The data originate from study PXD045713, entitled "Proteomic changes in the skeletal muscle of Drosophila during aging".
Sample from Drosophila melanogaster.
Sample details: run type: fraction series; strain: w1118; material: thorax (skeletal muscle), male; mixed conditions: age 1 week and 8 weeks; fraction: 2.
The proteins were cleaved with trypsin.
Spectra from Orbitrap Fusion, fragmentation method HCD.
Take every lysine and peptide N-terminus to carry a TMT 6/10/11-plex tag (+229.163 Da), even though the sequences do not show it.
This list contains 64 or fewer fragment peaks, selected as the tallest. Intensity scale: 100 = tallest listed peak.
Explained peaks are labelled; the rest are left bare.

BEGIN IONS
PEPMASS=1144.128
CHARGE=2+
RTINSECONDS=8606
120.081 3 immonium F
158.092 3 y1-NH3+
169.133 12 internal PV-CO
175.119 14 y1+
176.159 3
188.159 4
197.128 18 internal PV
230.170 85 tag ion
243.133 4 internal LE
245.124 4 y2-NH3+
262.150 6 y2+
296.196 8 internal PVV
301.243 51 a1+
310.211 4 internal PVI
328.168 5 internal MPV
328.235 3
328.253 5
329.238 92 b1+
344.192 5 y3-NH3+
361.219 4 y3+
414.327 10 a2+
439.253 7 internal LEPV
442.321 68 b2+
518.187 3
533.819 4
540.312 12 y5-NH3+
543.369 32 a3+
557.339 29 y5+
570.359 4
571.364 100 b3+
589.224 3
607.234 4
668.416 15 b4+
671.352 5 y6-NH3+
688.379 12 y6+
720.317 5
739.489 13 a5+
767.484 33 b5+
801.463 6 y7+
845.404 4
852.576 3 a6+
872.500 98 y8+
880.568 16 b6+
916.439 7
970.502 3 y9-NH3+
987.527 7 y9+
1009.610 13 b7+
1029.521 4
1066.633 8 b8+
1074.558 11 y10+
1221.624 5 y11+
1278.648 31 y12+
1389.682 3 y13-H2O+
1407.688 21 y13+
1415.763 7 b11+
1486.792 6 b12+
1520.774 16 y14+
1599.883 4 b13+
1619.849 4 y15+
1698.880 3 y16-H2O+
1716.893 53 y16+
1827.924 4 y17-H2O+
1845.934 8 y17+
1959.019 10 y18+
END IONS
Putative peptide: VLEPVIEGFSDAIMPVVSR - 0.99
Modified residues: only the fixed ones
Molecular formula: C101[13C]4H172N23[15N]O30S
Calculated mass: 2286.2496 Da
Matched intensity: 95%
Protein: Megalin, isoform A (mgl, A8JTM7)
Residues: 824-842
Order not fixed by the main ion series: P15-V16